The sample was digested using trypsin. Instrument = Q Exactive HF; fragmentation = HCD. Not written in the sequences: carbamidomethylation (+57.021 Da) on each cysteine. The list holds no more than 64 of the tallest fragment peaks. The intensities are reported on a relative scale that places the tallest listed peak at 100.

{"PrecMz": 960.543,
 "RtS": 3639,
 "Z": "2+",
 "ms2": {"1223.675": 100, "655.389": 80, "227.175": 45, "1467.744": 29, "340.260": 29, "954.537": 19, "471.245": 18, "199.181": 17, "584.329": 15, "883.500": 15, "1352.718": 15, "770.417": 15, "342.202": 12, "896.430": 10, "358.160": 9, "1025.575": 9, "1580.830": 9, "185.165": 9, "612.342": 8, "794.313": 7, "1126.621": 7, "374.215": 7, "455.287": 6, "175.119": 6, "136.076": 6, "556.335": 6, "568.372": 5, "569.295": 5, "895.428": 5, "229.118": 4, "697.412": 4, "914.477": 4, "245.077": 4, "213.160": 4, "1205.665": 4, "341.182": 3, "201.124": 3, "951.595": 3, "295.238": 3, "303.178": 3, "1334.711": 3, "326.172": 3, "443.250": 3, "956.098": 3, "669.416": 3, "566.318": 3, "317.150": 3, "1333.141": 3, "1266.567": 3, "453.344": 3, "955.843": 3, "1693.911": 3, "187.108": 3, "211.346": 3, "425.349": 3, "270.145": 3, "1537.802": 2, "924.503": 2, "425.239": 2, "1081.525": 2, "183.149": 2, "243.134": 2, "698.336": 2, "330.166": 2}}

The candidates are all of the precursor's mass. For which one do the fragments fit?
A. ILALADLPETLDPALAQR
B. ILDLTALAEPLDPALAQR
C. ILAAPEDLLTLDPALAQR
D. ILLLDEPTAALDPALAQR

It's D: ILLLDEPTAALDPALAQR. Series b and y, matched ions: 8 for A, 11 for B, 8 for C and 20 for D.

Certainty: almost certain, 99%
Labelled peaks: 175.12 = y_1; 199.18 = a_2; 201.12 = internal LD-CO; 227.18 = b_2; 229.12 = internal LD; 245.08 = internal DE; 270.15 = internal PTA; 303.18 = y_2; 326.17 = internal LDP; 340.26 = b_3; 341.18 = internal PTAA; 342.20 = internal LLD; 358.16 = internal LDE; 374.22 = y_3; 425.35 = a_4; 453.34 = b_4; 455.29 = internal LLLD; 471.25 = internal LLDE; 568.37 = b_5; 569.30 = internal PTAALD; 612.34 = y_12++; 655.39 = y_6; 669.42 = a_6; 697.41 = b_6; 770.42 = y_7; 883.50 = y_8; 954.54 = y_9; 1025.58 = y_10; 1126.62 = y_11; 1205.67 = y_12-H2O; 1223.68 = y_12; 1334.71 = y_13-H2O; 1352.72 = y_13; 1467.74 = y_14; 1580.83 = y_15; 1693.91 = y_16